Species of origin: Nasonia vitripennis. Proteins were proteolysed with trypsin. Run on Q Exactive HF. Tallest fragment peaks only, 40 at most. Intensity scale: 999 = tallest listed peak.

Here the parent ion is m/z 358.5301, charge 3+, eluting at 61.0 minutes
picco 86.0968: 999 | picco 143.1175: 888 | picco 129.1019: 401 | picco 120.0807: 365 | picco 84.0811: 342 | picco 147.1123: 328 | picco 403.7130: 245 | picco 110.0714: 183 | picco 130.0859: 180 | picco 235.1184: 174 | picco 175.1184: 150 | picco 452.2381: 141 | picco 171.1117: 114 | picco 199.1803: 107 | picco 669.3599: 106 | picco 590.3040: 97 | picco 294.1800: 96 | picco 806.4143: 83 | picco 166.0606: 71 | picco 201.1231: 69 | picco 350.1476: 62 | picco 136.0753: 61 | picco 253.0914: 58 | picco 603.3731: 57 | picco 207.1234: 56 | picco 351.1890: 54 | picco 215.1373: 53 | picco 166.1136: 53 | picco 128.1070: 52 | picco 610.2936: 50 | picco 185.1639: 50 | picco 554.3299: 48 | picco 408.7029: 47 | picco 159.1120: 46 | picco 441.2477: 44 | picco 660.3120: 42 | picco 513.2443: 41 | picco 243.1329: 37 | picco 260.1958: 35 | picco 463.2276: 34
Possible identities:
#1 GLPHDLFFK (confident, 99%)
Calculated mass: 1072.5706 Da
Error: -1.9 ppm
Bonds covered: 7 of 8
Observed mass: 1072.568 Da
Labelled peaks:
84.0811,K-NH3 immonium
86.0968,L/I immonium
110.0714,H immonium
120.0807,F immonium
129.1019,y1-H2O
130.0859,y1-NH3
143.1175,a2
147.1123,y1
171.1117,b2
207.1234,int(PH-CO)
235.1184,int(PH)
253.0914,int(HD)
294.1800,y2
403.7130,y6++
441.2477,y3
452.2381,y7++
463.2276,int(LPHD)
513.2443,int(HDLF)
554.3299,y4
610.2936,int(PHDLF)
669.3599,y5
806.4143,y6